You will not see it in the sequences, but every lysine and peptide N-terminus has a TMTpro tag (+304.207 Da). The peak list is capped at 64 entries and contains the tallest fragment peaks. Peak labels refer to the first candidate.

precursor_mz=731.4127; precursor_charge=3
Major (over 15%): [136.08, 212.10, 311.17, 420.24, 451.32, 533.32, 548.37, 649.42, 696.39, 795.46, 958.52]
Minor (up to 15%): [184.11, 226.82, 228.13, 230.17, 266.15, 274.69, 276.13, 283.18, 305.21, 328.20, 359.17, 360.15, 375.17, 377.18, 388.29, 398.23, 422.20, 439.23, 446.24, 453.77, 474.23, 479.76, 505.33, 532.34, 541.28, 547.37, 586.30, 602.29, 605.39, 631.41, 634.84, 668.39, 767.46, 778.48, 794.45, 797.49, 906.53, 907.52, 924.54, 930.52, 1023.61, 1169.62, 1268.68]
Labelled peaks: 451.32 [y1]; 548.37 [y2]; 274.69 [y2^2+]; 649.42 [y3]; 924.54 [y5]; 1023.61 [y6]; 420.24 [b1]; 533.32 [b2]; 696.39 [b3]; 795.46 [b4]; 958.52 [b5]; 1169.62 [b7]; 1268.68 [b8]; 631.41 [y3-18]; 778.48 [y4-18]; 906.53 [y5-18]; 907.52 [y5-17]; 453.77 [y5-18^2+]; 505.33 [a2]; 668.39 [a3]; 767.46 [a4]; 930.52 [a5]; 184.11 [internal PN-28]; 212.10 [internal PN]; 228.13 [internal VQ]; 276.13 [internal QF]; 311.17 [internal PNV]; 359.17 [internal QFT-18]; 375.17 [internal YPN]; 377.18 [internal QFT]; 439.23 [internal PNVQ]; 474.23 [internal VYPN]; 586.30 [internal PNVQF]; 136.08 [imm. Y]; 305.21 [whole tag]
What it could be: {"DIYVYPNVQFTPK": "firm, 99%"}
Modifications: only the fixed ones
Chemical formula: C92[13C]14H160N18[15N]4O27
Calculated mass: 2191.2174 Da
Bond coverage: 10 of 12
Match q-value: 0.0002
Source protein: Uncharacterized protein (Bd2005, Q6MLK3)
Protein positions: 295-307
Protein's organism: Bdellovibrio bacteriovorus
Precursor neutral mass: 2191.216 Da
Residues the ladder does not order: P6-N7, Q9-F10

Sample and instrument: Sample species: Bdellovibrio bacteriovorus HD100. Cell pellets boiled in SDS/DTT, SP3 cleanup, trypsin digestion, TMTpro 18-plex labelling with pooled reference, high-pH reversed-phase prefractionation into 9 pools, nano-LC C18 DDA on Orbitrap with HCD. Conditions of this sample: strain: HD100 and K-12 MG1655; material: cell pellet; genotype: wild type; medium: Ca/HEPES buffer. For digestion, trypsin was used. MS/MS acquired on Orbitrap Fusion Lumos.